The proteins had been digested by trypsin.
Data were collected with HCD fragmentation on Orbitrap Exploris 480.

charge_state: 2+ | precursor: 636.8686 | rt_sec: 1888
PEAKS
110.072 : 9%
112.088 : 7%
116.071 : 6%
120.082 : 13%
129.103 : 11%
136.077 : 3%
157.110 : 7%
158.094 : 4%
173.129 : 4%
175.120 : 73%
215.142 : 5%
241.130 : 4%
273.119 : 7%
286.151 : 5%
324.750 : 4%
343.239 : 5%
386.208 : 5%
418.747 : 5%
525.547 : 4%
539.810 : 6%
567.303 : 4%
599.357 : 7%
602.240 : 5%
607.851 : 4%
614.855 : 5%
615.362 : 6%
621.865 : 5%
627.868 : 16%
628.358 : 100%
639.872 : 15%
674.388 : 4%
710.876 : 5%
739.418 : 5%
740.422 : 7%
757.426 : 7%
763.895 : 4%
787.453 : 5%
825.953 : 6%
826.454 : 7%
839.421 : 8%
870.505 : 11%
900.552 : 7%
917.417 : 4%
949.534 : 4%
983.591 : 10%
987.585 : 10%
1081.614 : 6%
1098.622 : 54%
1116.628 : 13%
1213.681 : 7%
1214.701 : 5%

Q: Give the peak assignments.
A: imm R-NH3 at 112.09, y1-H2O at 157.11, y1-NH3 at 158.09, y1 at 175.12, y2-NH3 at 273.12, b2 at 286.15, y3-NH3 at 386.21, b5 at 599.36, precursor-H2O(2+) at 627.87, precursor-NH3(2+) at 628.36, y6 at 674.39, b7-H2O at 739.42, b7 at 757.43, b8 at 870.51, y8 at 900.55, b9 at 983.59, y9 at 987.59, b10 at 1098.62, y10 at 1116.63

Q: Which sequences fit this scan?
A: RESLLGTLLDR
Certainty: secure

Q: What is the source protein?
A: Uncharacterized protein (C3Y92_15925, A0A4P6HN19, Solidesulfovibrio carbinolicus), residues 346 to 356.

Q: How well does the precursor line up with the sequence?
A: Expected m/z 636.8672; deviation +2.3 ppm.